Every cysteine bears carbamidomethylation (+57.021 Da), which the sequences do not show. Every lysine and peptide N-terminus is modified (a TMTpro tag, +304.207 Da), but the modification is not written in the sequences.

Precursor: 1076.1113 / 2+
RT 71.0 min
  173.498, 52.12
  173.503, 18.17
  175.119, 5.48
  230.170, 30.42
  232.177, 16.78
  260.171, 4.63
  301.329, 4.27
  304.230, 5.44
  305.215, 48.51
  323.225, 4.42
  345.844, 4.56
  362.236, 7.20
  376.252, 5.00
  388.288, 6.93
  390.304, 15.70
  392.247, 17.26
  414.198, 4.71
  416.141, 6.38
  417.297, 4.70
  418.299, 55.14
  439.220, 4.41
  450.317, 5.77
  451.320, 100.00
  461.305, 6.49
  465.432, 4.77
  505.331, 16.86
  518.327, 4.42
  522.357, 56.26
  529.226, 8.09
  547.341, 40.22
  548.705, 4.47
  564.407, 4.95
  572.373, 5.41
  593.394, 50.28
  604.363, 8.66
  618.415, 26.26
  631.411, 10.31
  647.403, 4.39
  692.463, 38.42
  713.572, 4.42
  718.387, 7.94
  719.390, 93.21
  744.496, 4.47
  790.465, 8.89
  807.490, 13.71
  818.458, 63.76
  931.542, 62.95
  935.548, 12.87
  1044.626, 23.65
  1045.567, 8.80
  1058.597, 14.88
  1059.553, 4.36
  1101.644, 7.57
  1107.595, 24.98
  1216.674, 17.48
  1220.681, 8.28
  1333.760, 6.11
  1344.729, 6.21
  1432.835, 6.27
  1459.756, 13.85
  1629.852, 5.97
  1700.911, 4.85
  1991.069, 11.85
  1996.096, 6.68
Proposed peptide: LEGDVLLGDQDVAAK
Assignment confidence: 99%
Modifications: only the fixed ones
Calculated mass: 2150.2080 Da
Mass error: +0.0 ppm
Share of listed intensity explained: 71%
Bond coverage: 14 of 14
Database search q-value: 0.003
Order not shown by the fragments: none
Fragment ions: 305.215 (whole tag); 390.304 (a1); 414.198 (int. LGDQ); 416.141 (int. GDQD); 418.299 (b1); 451.320 (y1); 505.331 (y2-NH3); 522.357 (y2); 547.341 (b2); 593.394 (y3); 604.363 (b3); 692.463 (y4); 719.390 (b4); 790.465 (y5-NH3); 807.490 (y5); 818.458 (b5); 931.542 (b6); 935.548 (y6); 1044.626 (b7); 1101.644 (b8); 1107.595 (y8); 1216.674 (b9); 1220.681 (y9); 1333.760 (y10); 1344.729 (b10); 1432.835 (y11); 1459.756 (b11); 1629.852 (b13); 1700.911 (b14)

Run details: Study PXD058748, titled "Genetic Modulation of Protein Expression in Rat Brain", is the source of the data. Organism: Rattus norvegicus. Sample conditions: material: whole brain. Enzyme used for proteolysis: trypsin. The instrument was Orbitrap Fusion, and the fragmentation method was HCD.